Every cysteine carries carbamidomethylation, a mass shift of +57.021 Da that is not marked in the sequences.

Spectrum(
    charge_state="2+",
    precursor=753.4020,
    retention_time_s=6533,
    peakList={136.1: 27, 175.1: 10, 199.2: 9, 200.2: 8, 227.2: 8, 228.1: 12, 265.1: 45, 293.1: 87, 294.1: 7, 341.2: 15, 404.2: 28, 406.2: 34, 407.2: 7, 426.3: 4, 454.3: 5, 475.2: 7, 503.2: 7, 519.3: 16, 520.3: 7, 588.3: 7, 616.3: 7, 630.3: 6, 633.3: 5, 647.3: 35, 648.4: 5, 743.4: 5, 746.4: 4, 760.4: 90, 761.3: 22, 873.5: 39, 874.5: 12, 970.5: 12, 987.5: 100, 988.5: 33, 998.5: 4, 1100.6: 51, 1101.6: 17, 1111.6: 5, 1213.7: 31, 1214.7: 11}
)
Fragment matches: 175.1 y1 +R; 404.2 y3 +TQ; 647.3 y5 +QD; 760.4 y6 +I; 873.5 y7 +I; 987.5 y8 +N; 1100.6 y9 +L; 1213.7 y10 +L; 293.1 b2 +YE; 406.2 b3 +L; 633.3 b5 +LN; 746.4 b6 +I; 630.3 y5-NH3; 743.4 y6-NH3; 616.3 b5-NH3; 265.1 a2; 519.3 y4 or b4; 970.5 b8-NH3 or y8-NH3; 407.2 b3 isotope; 648.4 y5 isotope; 761.3 y6 isotope; 874.5 y7 isotope; 988.5 y8 isotope; 1101.6 y9 isotope; 1214.7 y10 isotope
Match: YELLNIIQDTQR
Assignment confidence: almost certain, 99%
Formula: C66H108N18O22 | Matched intensity: 84% | Cleavages seen: 8 of 11 | Protein: Plastid lipid-associated protein/fibrillin conserved domain-containing protein (LOC101264541, A0A3Q7HS54) | Protein positions: 58-69 | Organism: Solanum lycopersicum | Stretches of unproven order: Y1-E2, Q8-D9, T10-Q11

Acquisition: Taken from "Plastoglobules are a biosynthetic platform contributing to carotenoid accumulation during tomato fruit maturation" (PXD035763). Sample: Solanum lycopersicum. Sample details: strain: Micro-Tom; material: fruit plastoglobules. enzyme=trypsin. Measured on Orbitrap Exploris 480. The fragment scans are low resolution (about ±0.5 m/z).